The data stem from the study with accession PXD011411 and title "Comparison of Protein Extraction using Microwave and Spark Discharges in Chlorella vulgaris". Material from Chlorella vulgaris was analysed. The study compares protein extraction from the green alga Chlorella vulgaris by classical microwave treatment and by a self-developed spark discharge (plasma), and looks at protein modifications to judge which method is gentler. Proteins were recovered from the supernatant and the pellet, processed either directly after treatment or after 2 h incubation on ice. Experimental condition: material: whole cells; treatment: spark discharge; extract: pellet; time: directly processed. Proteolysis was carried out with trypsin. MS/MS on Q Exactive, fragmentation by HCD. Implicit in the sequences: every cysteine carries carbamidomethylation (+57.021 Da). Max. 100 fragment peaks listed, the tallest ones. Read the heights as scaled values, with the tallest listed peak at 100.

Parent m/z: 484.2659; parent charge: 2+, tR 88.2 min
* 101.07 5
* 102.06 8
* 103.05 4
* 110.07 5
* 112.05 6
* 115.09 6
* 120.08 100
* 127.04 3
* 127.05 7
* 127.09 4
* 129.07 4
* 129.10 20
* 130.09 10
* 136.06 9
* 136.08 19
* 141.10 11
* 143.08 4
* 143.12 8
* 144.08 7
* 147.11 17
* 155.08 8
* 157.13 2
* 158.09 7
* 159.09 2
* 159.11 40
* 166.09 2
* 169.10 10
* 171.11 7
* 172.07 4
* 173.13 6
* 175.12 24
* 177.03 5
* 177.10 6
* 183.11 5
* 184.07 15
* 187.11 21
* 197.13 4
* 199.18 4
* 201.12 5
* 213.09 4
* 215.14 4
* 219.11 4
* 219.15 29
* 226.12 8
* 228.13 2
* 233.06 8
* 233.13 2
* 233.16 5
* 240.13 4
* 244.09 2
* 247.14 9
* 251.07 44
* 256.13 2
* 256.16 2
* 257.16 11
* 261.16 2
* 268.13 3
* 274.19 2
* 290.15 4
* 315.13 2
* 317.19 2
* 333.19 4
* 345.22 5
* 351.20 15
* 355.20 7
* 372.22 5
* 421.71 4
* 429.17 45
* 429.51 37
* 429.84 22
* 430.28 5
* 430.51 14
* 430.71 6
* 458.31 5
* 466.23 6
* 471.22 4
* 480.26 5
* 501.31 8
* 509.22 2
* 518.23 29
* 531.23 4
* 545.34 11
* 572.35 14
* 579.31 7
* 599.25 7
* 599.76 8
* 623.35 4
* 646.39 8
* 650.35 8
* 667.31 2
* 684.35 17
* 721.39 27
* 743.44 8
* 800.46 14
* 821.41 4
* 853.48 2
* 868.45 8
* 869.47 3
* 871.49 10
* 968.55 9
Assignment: VFAALDGFK
Confidence: 99%
Mods: none
Elemental formula: C47H70N10O12
Monoisotopic mass: 966.5175 Da
Error: -0.2 ppm
Matched intensity: 27%
Cleavages seen: 7 of 8
Source protein: 30S ribosomal protein S20, chloroplastic (D9Q98_006353, A0A9D4YUZ7)
Taxon: Chlorella vulgaris
Precursor neutral mass: 966.517 Da
Order not shown by the fragments: G7-F8
What each peak is: 120.08 [F immonium]; 129.10 [y1-H2O]; 130.09 [y1-NH3]; 147.11 [y1]; 219.15 [a2]; 247.14 [b2]; 256.16 [internal-AAL]; 290.15 [internal-FAA]; 333.19 [y3-H2O]; 351.20 [y3]; 466.23 [y4]; 579.31 [y5]; 650.35 [y6]; 721.39 [y7]; 868.45 [y8]